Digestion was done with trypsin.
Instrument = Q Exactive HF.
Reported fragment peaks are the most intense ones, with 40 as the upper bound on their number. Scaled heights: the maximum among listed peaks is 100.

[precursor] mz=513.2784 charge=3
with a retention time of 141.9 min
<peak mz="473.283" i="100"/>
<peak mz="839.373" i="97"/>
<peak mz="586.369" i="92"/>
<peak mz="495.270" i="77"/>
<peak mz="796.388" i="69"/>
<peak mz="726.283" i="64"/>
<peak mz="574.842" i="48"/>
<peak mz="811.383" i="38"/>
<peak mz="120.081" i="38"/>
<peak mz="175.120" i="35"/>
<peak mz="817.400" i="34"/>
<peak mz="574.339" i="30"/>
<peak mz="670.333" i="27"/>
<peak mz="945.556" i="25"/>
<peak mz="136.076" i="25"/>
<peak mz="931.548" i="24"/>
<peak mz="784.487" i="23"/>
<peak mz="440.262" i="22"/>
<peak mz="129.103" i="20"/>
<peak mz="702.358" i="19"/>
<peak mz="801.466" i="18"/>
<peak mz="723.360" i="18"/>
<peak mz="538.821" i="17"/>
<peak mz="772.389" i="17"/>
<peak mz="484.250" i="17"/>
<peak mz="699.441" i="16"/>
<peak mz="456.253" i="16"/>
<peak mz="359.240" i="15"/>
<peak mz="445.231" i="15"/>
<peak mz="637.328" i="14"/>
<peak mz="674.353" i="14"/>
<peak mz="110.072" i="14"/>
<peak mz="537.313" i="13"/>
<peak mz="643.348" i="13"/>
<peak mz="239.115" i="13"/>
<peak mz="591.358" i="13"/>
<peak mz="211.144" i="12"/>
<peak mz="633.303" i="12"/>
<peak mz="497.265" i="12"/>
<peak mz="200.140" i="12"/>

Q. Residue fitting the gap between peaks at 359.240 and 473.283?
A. The difference is 114.043, which corresponds to asparagine (N), residue mass 114.043.

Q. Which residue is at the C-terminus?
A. Arginine, R.

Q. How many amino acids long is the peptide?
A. 13 residues.

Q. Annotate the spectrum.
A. 175.12 [y1], 359.24 [y3], 473.28 [y4], 586.37 [y5], 699.44 [y6], 726.28 [b6], 839.37 [b7], 456.25 [y4-NH3], 110.07 [immonium H]

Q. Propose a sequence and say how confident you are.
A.
1. AQMHEELLLNLAR - 99%

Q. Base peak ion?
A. m/z 473.283 is identified as y4, representing the last 4 residues (NLAR), charge 1+.

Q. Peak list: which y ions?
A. y1, y3, y4, y5 and y6.

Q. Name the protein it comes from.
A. NudC family protein (TGRH88_062820, A0A7J6JV75, Toxoplasma gondii), residues 12 to 24.

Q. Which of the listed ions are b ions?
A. b6 and b7.